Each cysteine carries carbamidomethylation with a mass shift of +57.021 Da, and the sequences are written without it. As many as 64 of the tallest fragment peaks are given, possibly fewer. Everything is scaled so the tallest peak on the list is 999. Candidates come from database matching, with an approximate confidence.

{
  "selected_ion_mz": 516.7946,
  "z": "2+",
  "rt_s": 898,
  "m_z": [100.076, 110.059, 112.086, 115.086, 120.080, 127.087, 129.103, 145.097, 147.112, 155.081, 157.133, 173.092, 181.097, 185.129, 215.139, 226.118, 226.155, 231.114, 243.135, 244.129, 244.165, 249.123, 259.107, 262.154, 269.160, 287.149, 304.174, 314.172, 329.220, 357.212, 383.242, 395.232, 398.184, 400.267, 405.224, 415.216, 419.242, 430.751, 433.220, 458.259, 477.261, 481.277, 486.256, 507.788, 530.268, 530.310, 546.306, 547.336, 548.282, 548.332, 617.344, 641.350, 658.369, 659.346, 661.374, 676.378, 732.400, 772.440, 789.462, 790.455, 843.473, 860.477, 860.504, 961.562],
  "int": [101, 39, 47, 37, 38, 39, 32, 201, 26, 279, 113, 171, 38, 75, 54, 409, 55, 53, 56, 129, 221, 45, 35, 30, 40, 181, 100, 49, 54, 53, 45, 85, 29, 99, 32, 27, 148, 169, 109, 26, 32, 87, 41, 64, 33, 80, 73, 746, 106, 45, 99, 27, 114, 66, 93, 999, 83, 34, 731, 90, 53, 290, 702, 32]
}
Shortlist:
* ATALEFRPK 99%
PTMs: none
Calculated monoisotopic mass: 1031.5764 Da
Matched intensity: 79%
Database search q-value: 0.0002
Order not shown by the fragments: none
What each peak is: 147.112 (y1) | 244.165 (y2) | 400.267 (y3) | 547.336 (y4) | 676.378 (y5) | 789.462 (y6) | 395.232 (y6++) | 860.504 (y7) | 430.751 (y7++) | 481.277 (y8++) | 173.092 (b2) | 244.129 (b3) | 357.212 (b4) | 486.256 (b5) | 129.103 (y1-H2O) | 226.155 (y2-H2O) | 383.242 (y3-NH3) | 530.310 (y4-NH3) | 658.369 (y5-H2O) | 659.346 (y5-NH3) | 772.440 (y6-NH3) | 843.473 (y7-NH3) | 155.081 (b2-H2O) | 226.118 (b3-H2O) | 145.097 (a2) | 329.220 (a4) | 458.259 (a5) | 507.788 (parent-H2O++) | 157.133 (AL-CO internal) | 185.129 (AL internal) | 215.139 (LE-CO internal) | 243.135 (LE internal) | 304.174 (FR internal) | 314.172 (ALE internal) | 415.216 (TALE internal) | 433.220 (EFR internal) | 546.306 (LEFR internal) | 112.086 (imm(R-NH3)) | 120.080 (imm(F))

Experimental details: Proteolysis: trypsin. Instrument: TripleTOF 5600.